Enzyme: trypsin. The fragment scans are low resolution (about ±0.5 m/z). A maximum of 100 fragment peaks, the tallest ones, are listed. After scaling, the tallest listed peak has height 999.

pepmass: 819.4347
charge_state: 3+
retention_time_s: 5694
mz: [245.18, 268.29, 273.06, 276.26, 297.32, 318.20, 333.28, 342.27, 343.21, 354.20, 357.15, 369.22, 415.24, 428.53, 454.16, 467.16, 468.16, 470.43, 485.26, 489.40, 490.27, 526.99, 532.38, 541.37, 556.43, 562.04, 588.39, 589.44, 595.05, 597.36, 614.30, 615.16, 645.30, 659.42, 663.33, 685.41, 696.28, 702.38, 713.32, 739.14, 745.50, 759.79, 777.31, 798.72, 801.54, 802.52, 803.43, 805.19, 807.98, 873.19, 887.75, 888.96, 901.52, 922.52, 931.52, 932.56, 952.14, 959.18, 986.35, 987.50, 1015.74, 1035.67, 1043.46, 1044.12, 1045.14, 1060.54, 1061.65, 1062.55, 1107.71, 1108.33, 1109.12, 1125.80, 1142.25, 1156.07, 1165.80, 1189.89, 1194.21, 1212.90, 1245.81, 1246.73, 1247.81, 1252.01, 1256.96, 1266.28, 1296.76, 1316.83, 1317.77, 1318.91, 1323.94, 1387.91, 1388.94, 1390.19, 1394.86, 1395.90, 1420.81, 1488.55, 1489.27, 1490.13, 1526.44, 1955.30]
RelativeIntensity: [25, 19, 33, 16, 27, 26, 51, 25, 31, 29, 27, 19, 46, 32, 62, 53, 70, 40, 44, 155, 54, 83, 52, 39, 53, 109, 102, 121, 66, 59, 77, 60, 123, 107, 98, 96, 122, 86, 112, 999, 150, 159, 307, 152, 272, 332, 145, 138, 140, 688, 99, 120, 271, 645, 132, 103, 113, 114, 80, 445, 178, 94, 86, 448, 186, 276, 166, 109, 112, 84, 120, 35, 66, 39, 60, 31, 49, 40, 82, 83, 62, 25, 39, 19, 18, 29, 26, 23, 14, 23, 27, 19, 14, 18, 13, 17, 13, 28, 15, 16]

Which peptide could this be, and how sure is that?
1) [-17.0265]-QMKNEVAALTAAGKEVMIVGVGEK (confidence 99%)

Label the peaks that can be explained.
333.28 y3
489.40 y5
245.18 y5 2+
588.39 y6
931.52 y9
1060.54 y10
595.05 y11 2+
1245.81 y12
1316.83 y13
1387.91 y14
801.54 y16 2+
922.52 y19 2+
1107.71 y22 2+
739.14 y22 3+
485.26 b4
614.30 b5
713.32 b6
357.15 b6 2+
415.24 y4-NH3
354.20 b3-NH3
467.16 b4-H2O
468.16 b4-NH3
343.21 a3
685.41 y14-H2O 2+ or a6
696.28 b6-NH3 or y21 3+
1043.46 y21 2+ or y10-NH3
490.27 y5 isotope
1061.65 y10 isotope
1317.77 y13 isotope

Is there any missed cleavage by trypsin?
Missed sites: 2, after K3 and K14.

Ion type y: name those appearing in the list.
y3, y5, y6, y9, y10, y11, y12, y13, y14, y16, y19 and y22.

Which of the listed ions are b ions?
b4, b5 and b6.

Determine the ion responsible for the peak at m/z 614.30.
m/z 614.30 represents b5, namely the first 5 residues (QMKNE), charge 1+.